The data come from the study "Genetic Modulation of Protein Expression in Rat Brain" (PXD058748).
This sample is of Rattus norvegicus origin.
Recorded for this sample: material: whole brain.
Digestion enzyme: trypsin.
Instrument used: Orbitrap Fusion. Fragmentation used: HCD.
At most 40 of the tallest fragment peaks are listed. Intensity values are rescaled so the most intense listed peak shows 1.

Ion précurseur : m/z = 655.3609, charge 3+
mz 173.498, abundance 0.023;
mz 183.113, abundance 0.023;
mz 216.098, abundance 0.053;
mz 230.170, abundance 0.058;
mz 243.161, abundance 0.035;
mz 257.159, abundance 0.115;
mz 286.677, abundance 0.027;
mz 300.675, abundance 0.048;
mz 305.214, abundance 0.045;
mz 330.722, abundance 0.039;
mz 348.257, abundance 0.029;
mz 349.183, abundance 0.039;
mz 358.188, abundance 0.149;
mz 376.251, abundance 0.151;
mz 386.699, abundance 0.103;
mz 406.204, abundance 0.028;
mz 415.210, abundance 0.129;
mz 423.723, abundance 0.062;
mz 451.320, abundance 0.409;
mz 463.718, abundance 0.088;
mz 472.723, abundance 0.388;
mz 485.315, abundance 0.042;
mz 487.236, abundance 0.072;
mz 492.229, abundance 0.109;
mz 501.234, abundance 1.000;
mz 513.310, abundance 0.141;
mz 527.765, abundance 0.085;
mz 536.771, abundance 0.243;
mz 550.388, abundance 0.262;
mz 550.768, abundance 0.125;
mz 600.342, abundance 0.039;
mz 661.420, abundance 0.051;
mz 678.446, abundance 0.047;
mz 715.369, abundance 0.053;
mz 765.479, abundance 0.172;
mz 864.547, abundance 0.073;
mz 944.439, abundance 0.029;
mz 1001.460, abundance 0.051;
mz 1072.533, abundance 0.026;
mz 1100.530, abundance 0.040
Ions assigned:
451.320: y1
550.388: y2
678.446: y3
765.479: y4
864.547: y5
376.251: b1
513.310: b2
257.159: b2^2
600.342: b3
300.675: b3^2
715.369: b4
358.188: b4^2
386.699: b5^2
415.210: b6^2
944.439: b7
472.723: b7^2
1001.460: b8
501.234: b8^2
1100.530: b9
550.768: b9^2
661.420: y3-NH3
349.183: b4-H2O^2
406.204: b6-H2O^2
463.718: b7-H2O^2
492.229: b8-H2O^2
348.257: a1
485.315: a2
1072.533: a9
216.098: int SQ
305.214: cleaved tag
Top hit: [TMTpro]-AHSDGGDGVVSQVK[TMTpro] [near certain]
Elemental formula: C71[13C]14H140N20[15N]4O28 | Precursor error: -0.6 ppm | Bonds covered: 13 of 13 | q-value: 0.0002 | Taxon: Rattus norvegicus | Order not shown by the fragments: none